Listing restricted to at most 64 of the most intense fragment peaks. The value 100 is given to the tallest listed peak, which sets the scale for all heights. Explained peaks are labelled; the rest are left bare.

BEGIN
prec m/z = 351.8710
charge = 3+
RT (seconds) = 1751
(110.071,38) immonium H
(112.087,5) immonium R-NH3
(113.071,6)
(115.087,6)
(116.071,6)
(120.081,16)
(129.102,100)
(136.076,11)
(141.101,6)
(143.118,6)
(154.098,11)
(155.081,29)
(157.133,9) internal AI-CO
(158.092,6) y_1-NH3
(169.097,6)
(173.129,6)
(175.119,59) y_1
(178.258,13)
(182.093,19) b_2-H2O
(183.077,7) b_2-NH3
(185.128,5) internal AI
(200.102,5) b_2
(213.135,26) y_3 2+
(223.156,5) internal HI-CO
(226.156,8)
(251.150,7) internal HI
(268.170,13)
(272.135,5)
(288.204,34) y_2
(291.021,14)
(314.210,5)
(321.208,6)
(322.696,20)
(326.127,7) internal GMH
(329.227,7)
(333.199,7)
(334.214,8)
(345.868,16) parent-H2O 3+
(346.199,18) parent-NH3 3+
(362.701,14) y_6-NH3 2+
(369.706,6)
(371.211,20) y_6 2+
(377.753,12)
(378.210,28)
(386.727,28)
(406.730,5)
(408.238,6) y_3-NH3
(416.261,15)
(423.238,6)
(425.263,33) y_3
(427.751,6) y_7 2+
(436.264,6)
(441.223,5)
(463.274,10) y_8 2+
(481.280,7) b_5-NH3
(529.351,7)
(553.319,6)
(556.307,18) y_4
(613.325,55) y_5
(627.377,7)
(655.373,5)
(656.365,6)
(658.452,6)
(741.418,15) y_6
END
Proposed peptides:
- QAIKGMHIR [99%]
Theoretical neutral mass: 1052.5913 Da
Mass error: -0.1 ppm
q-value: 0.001
Source protein: Large ribosomal subunit protein uL22 (RPL17, P18621)
Position in protein: 34-42
Organism: Homo sapiens
Measured neutral mass: 1052.591 Da

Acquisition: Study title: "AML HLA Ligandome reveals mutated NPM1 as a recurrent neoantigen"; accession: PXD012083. The sample was prepared from Homo sapiens. Sample conditions: clinical group: acute myeloid leukemia; extract: HLA-bound peptides (immunoprecipitation). Which protease was used? None; the peptides were measured undigested. The fragmentation method was HCD.